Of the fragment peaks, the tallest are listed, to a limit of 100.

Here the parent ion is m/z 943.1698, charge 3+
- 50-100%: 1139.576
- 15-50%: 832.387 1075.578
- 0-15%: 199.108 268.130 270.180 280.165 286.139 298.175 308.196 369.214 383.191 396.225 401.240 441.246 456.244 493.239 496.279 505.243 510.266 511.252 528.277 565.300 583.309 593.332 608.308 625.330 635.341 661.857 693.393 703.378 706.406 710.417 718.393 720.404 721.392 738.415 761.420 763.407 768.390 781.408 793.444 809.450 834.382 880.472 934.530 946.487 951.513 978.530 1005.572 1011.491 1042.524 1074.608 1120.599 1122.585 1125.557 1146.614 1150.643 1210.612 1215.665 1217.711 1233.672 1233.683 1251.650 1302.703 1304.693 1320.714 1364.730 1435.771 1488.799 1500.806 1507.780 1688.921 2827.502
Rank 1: IGAATNPIPVADISPTVAPPIPSE(me)PM(ox)NK
Estimated confidence: 35%
Competing matches: something unlisted - 65%
Precursor neutral mass: 2826.488 Da
What each peak is:
ion	m/z
internal PT	199.108
internal ISP-H2O	280.165
internal VAD	286.139
internal ISP	298.175
internal PIP	308.196
internal PTVA	369.214
internal PVAD	383.191
b5-H2O	396.225
y4-CH4SO	441.246
internal PVADI	496.279
y4	505.243
b6-H2O	510.266
b6-NH3	511.252
b6	528.277
internal PVADIS	583.309
internal PIPVAD	593.332
b7-NH3	608.308
b7	625.330
internal PPIPSE(me)	635.341
a8	710.417
b8-H2O	720.404
b8-NH3	721.392
b8	738.415
y7-CH4SO	768.390
y7	832.387
b10	934.530
y9-CH4SO	978.530
b11	1005.572
y9	1042.524
y10-CH4SO	1075.578
b12	1120.599
y10	1139.576
y11-CH4SO	1146.614
y11	1210.612
b13-H2O	1215.665
b13	1233.683
b14-H2O	1302.703
b14	1320.714
b16-H2O	1500.806
y14	1507.780
b18	1688.921
prec	2827.502

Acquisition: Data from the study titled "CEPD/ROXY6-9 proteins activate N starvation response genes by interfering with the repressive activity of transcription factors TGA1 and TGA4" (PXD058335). The sample under study is from Arabidopsis thaliana. Sample conditions: strain: Col-0; material: root; treatment: biotin 150 µM, 1 h; extract: streptavidin pull-down of biotinylated proteins. Proteins were subjected to digestion with trypsin. The measurements were made on Q Exactive HF. Charge deconvolution was applied to those fragments whose charge was readable.